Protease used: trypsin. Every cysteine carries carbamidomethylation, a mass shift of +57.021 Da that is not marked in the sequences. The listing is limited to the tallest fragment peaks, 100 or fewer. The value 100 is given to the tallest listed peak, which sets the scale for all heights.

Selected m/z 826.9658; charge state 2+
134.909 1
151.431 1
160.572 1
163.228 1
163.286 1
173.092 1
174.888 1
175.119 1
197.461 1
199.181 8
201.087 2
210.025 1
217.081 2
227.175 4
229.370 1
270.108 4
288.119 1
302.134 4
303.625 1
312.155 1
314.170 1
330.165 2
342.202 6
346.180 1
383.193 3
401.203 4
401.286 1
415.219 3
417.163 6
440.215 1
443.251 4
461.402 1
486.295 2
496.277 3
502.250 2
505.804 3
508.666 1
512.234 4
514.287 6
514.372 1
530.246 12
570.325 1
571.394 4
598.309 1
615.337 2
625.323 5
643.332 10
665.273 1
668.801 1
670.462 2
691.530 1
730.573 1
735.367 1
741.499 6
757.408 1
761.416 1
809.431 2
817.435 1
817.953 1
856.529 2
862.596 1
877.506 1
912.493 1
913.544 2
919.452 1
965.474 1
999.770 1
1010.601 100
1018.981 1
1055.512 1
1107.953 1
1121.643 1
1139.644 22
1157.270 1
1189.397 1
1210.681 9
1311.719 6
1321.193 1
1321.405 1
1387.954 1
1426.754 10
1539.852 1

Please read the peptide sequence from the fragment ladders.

Precursor neutral mass is 1651.917 Da (m/z 826.9658, charge state 2+).

The y ions, taken from the C-terminus, build up from water plus a proton (19.018):
y1 175.119: +156.101 = R
y3 401.286: +226.167 = perhaps L/I + L/I
y4 514.372: +113.086 = L/I
y5 571.394: +57.022 = G
y6 670.462: +99.068 = V
y7 741.499: +71.037 = A
y8 856.529: +115.030 = D
y9 913.544: +57.015 = G
y10 1010.601: +97.057 = P
y11 1139.644: +129.043 = E
y12 1210.681: +71.037 = A
y13 1311.719: +101.038 = T
y14 1426.754: +115.035 = D
y15 1539.852: +113.098 = L/I
Spacing between the final y ion and MH+: 113.07 = L/I

Start at 1.007 (a proton) and follow the b series from the N-terminus:
b2 227.175: +226.168 = perhaps L/I + L/I
b3 342.202: +115.027 = D
b4 443.251: +101.049 = T
b5 514.287: +71.036 = A
b6 643.332: +129.045 = E

What the steps support is LLDTAEPGDAVGL[226.167 Da]R; they leave the rest open. L stands for leucine or isoleucine, which have the same mass.

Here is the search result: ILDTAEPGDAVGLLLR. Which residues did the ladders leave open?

- LL: calculated 226.168, observed 226.167
Its calculated mass is 1651.914 Da, and the precursor gives 1651.917.

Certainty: 99%
Labelled peaks: 173.092 internal TA; 175.119 y(1); 199.181 a(2); 201.087 internal AE; 217.081 internal DT; 227.175 b(2); 270.108 internal PGD; 288.119 internal DTA; 302.134 internal TAE; 312.155 internal LDT-H2O; 330.165 internal LDT; 342.202 b(3); 401.203 internal LDTA; 401.286 y(3); 417.163 internal DTAE; 440.215 internal PGDAV; 443.251 b(4); 486.295 a(5); 496.277 b(5)-H2O; 505.804 y(10) 2+; 514.287 b(5); 514.372 y(4); 570.325 y(11) 2+; 571.394 y(5); 615.337 a(6); 625.323 b(6)-H2O; 643.332 b(6); 670.462 y(6); 741.499 y(7); 761.416 y(15)-H2O 2+; 817.953 precursor-H2O 2+; 856.529 y(8); 913.544 y(9); 1010.601 y(10); 1139.644 y(11); 1210.681 y(12); 1311.719 y(13); 1426.754 y(14); 1539.852 y(15)